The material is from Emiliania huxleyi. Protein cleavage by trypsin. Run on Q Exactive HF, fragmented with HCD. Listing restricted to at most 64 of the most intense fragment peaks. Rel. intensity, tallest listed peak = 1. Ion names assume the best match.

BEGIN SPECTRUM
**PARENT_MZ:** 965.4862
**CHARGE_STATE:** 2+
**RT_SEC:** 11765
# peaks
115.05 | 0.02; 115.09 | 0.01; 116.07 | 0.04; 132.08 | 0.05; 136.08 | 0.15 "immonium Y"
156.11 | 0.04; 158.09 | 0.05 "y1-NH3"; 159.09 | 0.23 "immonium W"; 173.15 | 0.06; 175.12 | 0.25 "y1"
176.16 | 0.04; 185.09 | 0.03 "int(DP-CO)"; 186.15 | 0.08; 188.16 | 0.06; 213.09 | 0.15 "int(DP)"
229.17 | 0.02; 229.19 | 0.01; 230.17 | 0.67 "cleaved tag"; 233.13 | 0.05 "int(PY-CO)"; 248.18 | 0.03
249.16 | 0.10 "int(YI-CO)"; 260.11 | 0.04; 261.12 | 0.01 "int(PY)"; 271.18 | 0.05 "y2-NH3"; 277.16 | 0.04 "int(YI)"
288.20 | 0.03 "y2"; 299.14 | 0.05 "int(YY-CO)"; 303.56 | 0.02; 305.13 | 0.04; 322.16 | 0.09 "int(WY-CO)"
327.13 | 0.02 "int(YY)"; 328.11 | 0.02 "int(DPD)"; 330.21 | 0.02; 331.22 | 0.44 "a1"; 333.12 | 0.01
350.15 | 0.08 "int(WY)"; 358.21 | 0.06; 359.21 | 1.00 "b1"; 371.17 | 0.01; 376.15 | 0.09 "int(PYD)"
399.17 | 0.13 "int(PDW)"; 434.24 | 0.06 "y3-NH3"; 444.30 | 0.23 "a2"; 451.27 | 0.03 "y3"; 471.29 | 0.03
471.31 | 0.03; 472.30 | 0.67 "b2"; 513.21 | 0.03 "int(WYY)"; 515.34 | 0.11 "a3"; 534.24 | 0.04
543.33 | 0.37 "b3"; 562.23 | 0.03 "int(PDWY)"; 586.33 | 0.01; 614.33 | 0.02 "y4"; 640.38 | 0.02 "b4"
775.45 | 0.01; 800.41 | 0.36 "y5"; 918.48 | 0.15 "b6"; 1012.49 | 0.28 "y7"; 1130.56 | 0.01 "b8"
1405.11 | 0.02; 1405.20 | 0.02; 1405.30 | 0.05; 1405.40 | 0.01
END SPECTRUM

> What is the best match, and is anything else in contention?
(tmt)-ELAPYDPDWYYIR
Confidence in the match: 99%
Could also be: none found

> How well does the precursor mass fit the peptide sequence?
Since the calculated m/z is 965.4829, the error works out to +3.5 ppm.

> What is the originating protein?
40S ribosomal protein S19 (EHUX00137_LOCUS33133, A0A6V2UCB3), residues 62 to 74 (shared; other genes: 2).

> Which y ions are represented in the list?
y1, y2, y3, y4, y5 and y7.